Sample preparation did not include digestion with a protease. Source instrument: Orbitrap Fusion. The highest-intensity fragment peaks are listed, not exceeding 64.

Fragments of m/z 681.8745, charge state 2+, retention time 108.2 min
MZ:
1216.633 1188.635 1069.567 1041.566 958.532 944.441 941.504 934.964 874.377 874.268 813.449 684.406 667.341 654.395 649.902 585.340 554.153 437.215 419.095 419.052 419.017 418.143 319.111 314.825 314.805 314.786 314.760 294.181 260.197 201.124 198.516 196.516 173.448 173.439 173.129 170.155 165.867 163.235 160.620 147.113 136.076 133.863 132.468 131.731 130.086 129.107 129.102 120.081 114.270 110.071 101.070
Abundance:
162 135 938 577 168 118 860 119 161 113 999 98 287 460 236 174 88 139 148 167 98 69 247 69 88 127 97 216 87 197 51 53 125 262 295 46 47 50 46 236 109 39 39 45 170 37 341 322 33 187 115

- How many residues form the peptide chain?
  A total of 11 residues.

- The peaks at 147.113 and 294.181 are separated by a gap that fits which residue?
  The spacing of 147.068 matches phenylalanine (F), whose residue mass is 147.068.

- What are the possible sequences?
  TVIRDVEQQFK
Estimated confidence: 0.99

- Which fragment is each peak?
  147.11: y1+, 294.18: y2+, 201.12: b2+, 585.34: b5+, 684.41: b6+, 813.45: b7+, 941.50: b8+, 1069.57: b9+, 1216.63: b10+, 129.10: y1-H2O+, 130.09: y1-NH3+, 173.13: a2+, 1041.57: a9+, 1188.64: a10+, 101.07: Q immonium, 120.08: F immonium

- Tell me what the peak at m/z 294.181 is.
  The m/z 294.181 peak is y2+, meaning the last 2 residues (FK), charge 1+.

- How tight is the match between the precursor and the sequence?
  Taking 681.8724 as the calculated m/z, the error equals +3.0 ppm.